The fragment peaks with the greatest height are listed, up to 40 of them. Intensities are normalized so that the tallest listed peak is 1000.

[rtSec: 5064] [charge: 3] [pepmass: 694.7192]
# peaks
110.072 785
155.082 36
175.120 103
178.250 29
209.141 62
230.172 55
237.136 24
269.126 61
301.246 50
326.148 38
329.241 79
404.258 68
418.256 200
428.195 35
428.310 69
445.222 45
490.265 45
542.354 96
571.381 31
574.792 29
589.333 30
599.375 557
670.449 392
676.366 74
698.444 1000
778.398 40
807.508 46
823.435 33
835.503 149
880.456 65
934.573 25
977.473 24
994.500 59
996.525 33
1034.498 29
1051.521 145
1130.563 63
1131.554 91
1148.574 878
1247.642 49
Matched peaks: 175.120 -> y(1) +R | 490.265 -> y(4) +SVE | 589.333 -> y(5) +V | 676.366 -> y(6) +S | 823.435 -> y(7) +F | 880.456 -> y(8) +G | 994.500 -> y(9) +N | 1051.521 -> y(10) +G | 1148.574 -> y(11) +P | 574.792 -> y(11) 2+ | 1247.642 -> y(12) +V | 329.241 -> b(1) +[+229.1629]-V | 428.310 -> b(2) +V | 542.354 -> b(3) +N | 599.375 -> b(4) +G | 698.444 -> b(5) +V | 835.503 -> b(6) +H | 418.256 -> b(6) 2+ | 934.573 -> b(7) +V | 977.473 -> y(9)-NH3 | 1034.498 -> y(10)-NH3 | 1130.563 -> y(11)-H2O | 1131.554 -> y(11)-NH3 | 301.246 -> a(1) | 571.381 -> a(4) | 670.449 -> a(5) | 807.508 -> a(6) | 155.082 -> int. PG | 209.141 -> int. VH-CO | 237.136 -> int. VH | 269.126 -> int. PGN | 326.148 -> int. PGNG | 110.072 -> immonium H | 230.172 -> cleaved tag
Plausible peptides:
* [+229.1629]-VVNGVHVPGNGFSVSVER	0.99
Calculated monoisotopic mass: 2081.1221 Da; Error: +6.6 ppm; Intensity explained: 96%; Backbone bonds with an ion: 15 of 17; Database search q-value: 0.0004; Protein: Propeptide PepSY amd peptidase M4 (Dhaf_1316, B8G254); Taxon: Desulfitobacterium hafniense; Measured neutral mass: 2081.136 Da; Order not fixed by the main ion series: S15-E17

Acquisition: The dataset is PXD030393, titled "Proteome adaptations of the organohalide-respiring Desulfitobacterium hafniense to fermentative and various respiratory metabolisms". Source organism: Desulfitobacterium hafniense DCB-2. The sample: strain: DCB-2; material: cells; extract: OFF-Gel peptide fraction; fraction: 09. Digestion: trypsin. These are HCD spectra acquired on Orbitrap Fusion Lumos.